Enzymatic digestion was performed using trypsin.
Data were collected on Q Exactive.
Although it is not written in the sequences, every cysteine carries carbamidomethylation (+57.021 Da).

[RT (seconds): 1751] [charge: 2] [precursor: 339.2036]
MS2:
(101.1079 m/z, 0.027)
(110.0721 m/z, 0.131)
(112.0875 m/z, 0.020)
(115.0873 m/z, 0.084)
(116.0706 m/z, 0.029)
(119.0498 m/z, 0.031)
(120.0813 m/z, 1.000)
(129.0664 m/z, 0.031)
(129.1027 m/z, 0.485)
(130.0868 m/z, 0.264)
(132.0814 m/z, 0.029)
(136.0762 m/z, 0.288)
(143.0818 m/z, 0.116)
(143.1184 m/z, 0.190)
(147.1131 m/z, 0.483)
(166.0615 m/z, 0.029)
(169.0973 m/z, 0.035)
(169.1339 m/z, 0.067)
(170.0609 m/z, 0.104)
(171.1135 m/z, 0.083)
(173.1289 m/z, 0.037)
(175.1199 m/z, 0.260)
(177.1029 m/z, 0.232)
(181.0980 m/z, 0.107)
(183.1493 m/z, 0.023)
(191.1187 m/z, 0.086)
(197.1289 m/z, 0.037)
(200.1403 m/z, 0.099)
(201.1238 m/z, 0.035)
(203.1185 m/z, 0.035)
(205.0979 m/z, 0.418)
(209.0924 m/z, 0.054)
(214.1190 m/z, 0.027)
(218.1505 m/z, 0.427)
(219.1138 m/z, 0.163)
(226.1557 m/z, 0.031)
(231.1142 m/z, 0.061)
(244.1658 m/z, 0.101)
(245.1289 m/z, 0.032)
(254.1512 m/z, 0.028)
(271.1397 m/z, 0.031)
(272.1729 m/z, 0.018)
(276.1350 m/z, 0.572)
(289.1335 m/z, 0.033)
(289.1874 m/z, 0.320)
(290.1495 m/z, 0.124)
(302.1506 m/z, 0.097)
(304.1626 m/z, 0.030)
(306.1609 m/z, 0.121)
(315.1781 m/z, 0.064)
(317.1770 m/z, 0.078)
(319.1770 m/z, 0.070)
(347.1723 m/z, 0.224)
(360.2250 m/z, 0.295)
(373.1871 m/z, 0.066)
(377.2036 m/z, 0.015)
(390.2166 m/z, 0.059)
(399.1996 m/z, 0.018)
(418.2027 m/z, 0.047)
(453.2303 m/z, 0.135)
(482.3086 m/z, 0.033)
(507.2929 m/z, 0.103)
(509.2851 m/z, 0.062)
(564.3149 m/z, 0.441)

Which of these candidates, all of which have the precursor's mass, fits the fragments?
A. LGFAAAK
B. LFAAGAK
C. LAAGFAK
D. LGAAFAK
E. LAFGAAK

The answer is A. Match counts for b and y ions: 8 for A, 3 for B, 3 for C, 6 for D and 4 for E.

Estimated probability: 99%
Peak assignments: [(147.1131, "y1+"), (218.1505, "y2+"), (289.1874, "y3+"), (360.2250, "y4+"), (507.2929, "y5+"), (254.1512, "y5++"), (564.3149, "y6+"), (171.1135, "b2+"), (129.1027, "y1-H2O+"), (130.0868, "y1-NH3+"), (200.1403, "y2-H2O+"), (201.1238, "y2-NH3+"), (143.1184, "a2+"), (115.0873, "AA-CO internal"), (143.0818, "AA internal"), (177.1029, "GF-CO internal"), (191.1187, "FA-CO internal"), (205.0979, "GF internal"), (214.1190, "AAA internal"), (219.1138, "FA internal"), (276.1350, "GFA internal"), (290.1495, "FAA internal"), (347.1723, "GFAA internal"), (101.1079, "K immonium"), (120.0813, "F immonium")]